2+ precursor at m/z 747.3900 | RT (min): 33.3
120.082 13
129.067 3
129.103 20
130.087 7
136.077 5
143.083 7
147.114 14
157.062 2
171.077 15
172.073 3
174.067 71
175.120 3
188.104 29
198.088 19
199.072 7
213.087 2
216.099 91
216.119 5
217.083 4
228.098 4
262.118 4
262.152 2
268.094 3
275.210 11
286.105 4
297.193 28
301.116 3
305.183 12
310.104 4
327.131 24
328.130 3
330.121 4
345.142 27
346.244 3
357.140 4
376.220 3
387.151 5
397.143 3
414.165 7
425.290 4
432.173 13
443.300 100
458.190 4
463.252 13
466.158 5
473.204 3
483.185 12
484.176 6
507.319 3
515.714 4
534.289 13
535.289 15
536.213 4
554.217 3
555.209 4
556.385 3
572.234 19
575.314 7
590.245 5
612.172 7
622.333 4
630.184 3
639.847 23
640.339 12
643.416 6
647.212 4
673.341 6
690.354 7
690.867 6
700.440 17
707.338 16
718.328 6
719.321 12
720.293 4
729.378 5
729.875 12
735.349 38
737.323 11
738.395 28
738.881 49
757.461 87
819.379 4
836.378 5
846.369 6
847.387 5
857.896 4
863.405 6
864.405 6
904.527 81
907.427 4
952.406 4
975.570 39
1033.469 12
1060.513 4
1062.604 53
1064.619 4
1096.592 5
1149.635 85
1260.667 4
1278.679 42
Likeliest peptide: NTESSAFGGSLPAKK, very high
Mods: none | Monoisotopic mass: 1492.7522 Da | Error: +8.9 ppm | Protein: HAUS augmin-like complex subunit 6 (HAUS6, Q7Z4H7) | Protein positions: 515-529 | Organism: Homo sapiens
Labelled peaks: y1 147.114, y2 275.210, y3 346.244, y4 443.300, y5 556.385, y6 643.416, y7 700.440, y8 757.461, y9 904.527, y10 975.570, y11 1062.604, y12 1149.635, y12++ 575.314, y13 1278.679, y13++ 639.847, b2 216.099, b3 345.142, b4 432.173, b6 590.245, b7 737.323, y1-H2O 129.103, y1-NH3 130.087, y4-H2O 425.290, y13-H2O 1260.667, b2-H2O 198.088, b2-NH3 199.072, b3-H2O 327.131, b4-H2O 414.165, b6-H2O 572.234, b7-NH3 720.293, b11-H2O 1033.469, a2 188.104, parent-NH3++ 738.881, ES internal 217.083, FGG internal 262.118, PAK internal 297.193, immonium F 120.082

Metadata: Organism: Homo sapiens. The protease used was trypsin. The fragmentation method was HCD.